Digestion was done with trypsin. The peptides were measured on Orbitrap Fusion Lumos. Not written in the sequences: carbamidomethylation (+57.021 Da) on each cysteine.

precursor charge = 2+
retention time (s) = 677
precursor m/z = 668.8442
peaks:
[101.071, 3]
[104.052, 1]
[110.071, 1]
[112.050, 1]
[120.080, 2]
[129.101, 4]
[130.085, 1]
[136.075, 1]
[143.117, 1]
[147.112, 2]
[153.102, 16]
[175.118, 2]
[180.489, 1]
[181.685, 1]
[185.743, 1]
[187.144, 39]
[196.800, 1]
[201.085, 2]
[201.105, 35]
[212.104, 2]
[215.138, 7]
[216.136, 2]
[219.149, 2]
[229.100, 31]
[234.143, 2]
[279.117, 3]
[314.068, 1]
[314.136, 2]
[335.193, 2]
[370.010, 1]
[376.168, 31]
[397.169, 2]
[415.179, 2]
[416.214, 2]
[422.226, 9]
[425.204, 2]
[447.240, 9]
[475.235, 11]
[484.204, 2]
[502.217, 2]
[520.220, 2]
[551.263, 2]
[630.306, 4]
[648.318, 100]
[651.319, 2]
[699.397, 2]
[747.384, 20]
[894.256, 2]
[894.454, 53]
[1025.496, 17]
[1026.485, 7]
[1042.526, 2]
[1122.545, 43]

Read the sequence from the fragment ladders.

In neutral form, the 2+ precursor at m/z 668.8442 has a mass of 1335.674 Da.

y ions, from the C-terminus, starting at water plus a proton (19.018):
y1 147.112: +128.094 = K
y2 234.143: +87.031 = S
y3 335.193: +101.050 = T
y4 422.226: +87.033 = S
y5 551.263: +129.037 = E
y6 648.318: +97.055 = P
y7 747.384: +99.066 = V
y8 894.454: +147.070 = F
y9 1025.496: +131.042 = M
y10 1122.545: +97.049 = P
From: last y ion; to: whole peptide (MH+); difference: 214.14 = a gap (could be L/I + T, in either order)

Sequence with mass gaps: <214.14>PMFVPESTSK.

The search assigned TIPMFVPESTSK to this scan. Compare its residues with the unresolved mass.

214.14: TI, 214.132 by calculation
Whole peptide: calculated 1335.674 Da, measured 1335.674.

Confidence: almost certain, 99%
Ions assigned:
- M immonium, 104.052
- F immonium, 120.080
- y1-H2O, 129.101
- y1-NH3, 130.085
- y1, 147.112
- a2, 187.144
- internal PM-CO, 201.105
- b2, 215.138
- y2-H2O, 216.136
- internal PM, 229.100
- y2, 234.143
- internal MF, 279.117
- internal PES, 314.136
- y3, 335.193
- internal PMF, 376.168
- internal PEST, 415.179
- y4, 422.226
- internal PMFV, 475.235
- y5, 551.263
- y6-H2O, 630.306
- y6, 648.318
- y7, 747.384
- y8, 894.454
- y9, 1025.496
- y10, 1122.545